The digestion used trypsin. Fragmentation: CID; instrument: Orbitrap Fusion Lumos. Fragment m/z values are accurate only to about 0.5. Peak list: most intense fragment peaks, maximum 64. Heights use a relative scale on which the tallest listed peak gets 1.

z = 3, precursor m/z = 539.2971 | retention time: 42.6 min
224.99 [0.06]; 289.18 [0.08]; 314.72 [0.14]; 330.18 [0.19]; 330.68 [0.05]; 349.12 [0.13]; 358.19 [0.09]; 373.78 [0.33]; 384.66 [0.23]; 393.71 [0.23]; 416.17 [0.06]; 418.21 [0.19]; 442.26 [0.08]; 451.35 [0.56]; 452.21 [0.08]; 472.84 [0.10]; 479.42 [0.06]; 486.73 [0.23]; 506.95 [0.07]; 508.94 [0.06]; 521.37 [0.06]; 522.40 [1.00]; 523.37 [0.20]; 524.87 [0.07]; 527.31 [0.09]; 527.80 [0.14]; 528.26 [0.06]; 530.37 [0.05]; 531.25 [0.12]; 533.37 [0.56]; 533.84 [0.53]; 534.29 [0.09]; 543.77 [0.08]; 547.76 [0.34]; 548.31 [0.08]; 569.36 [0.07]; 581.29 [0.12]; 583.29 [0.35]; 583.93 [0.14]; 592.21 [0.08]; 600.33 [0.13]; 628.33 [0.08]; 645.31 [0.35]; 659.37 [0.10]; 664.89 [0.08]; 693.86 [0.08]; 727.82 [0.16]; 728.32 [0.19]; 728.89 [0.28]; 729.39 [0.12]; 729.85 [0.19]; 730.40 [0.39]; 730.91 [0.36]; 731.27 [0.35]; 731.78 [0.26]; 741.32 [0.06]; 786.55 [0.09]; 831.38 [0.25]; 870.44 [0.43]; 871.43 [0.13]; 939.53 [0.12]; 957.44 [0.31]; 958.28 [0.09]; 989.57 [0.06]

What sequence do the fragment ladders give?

Precursor (3+) at m/z 539.2971: neutral mass 1614.869 Da.

In the y series, reading runs from the C-terminus and begins at water plus a proton (19.018):
y1 451.35: +432.33 = K(+304.21)
y2 522.40: +71.05 = A
y3 659.37: +136.97 = H
Last y -> MH+ (whole peptide): 956.51 = residues left unassigned

Take a proton (1.007) as the start and read the b series from the N-terminus:
b1 418.21: +417.20 = L/I with the terminal +304.21
b2 581.29: +163.08 = Y
b3 741.32: +160.03 = C(+57.02)
b4 870.44: +129.12 = E
b5 957.44: +87.00 = S
The whole peptide (MH+ - H2O) lies 640.43 above the last b ion, matching residues left unassigned

(tmtpro)-LYC(cam)ESHAK(tmtpro) matches; calculated mass 1614.869 Da. The masses do not tell L from I, so that choice is not read from the ladders.

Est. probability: 0.99
Peak identities: 451.35 = y1, 522.40 = y2, 659.37 = y3, 330.18 = y3^2, 373.78 = y4^2, 418.21 = b1, 581.29 = b2, 741.32 = b3, 870.44 = b4, 957.44 = b5, 479.42 = b5^2, 547.76 = b6^2, 583.29 = b7^2, 533.37 = precursor-H2O^3, 452.21 = y1 M+1, 523.37 = y2 M+1, 871.43 = b4 M+1, 958.28 = b5 M+1